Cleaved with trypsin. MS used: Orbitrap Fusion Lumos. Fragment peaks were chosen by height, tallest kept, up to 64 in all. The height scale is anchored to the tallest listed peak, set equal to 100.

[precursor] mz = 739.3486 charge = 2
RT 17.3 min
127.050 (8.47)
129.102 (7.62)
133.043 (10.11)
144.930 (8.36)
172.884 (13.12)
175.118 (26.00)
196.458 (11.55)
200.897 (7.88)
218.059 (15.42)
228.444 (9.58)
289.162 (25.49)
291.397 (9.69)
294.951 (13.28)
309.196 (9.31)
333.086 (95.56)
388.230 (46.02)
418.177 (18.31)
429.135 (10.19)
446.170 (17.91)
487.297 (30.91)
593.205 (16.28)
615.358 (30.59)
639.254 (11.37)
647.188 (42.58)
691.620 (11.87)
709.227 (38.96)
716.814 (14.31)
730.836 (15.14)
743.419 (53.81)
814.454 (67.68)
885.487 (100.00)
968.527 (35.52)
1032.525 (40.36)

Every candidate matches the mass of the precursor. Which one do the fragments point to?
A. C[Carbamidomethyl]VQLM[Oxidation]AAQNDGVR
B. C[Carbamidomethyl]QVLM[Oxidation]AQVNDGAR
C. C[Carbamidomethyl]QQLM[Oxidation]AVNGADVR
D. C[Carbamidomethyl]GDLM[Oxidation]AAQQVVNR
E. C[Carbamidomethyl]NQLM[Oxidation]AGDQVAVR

Answer: D

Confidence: 0.99
Annotated peaks: a1+ 133.043; y1+ 175.118; b2+ 218.059; y2+ 289.162; b3+ 333.086; y3+ 388.230; a4+ 418.177; b4+ 446.170; y4+ 487.297; b5+ 593.205; y5+ 615.358; prec-NH3++ 730.836; y6+ 743.419; y7+ 814.454; y8+ 885.487; y9-CH4SO+ 968.527; y9+ 1032.525